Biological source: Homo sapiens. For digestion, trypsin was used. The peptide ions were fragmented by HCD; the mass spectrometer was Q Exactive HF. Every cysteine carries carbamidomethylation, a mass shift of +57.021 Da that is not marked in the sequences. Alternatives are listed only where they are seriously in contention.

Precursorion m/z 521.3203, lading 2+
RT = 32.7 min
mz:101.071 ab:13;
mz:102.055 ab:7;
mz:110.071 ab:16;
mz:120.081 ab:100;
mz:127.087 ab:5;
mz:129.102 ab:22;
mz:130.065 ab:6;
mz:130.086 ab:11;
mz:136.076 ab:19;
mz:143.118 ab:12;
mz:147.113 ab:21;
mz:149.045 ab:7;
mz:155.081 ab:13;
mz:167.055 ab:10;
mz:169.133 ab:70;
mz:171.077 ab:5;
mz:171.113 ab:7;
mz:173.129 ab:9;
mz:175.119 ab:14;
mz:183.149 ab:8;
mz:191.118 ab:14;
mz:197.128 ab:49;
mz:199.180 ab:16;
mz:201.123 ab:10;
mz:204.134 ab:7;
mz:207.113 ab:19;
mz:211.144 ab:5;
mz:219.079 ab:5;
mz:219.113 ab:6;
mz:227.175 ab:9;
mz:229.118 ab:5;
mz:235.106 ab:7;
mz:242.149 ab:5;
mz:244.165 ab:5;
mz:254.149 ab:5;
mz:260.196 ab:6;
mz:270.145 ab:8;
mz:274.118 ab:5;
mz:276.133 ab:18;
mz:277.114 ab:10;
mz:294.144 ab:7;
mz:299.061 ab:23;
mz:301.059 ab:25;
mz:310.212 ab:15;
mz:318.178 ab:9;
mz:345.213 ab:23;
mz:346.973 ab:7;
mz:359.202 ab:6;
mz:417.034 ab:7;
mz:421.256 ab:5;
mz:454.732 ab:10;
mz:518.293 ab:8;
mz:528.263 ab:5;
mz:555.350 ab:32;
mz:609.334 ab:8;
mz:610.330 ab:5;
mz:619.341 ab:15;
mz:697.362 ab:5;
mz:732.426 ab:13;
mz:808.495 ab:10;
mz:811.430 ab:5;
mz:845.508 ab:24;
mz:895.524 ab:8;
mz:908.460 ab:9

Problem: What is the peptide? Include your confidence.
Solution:
* PVLLTSLNGK [95%]

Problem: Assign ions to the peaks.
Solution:
- 147.113: y1
- 204.134: y2
- 318.178: y3
- 518.293: y5
- 619.341: y6
- 732.426: y7
- 845.508: y8
- 197.128: b2
- 310.212: b3
- 895.524: b9
- 129.102: y1-18
- 130.086: y1-17
- 169.133: a2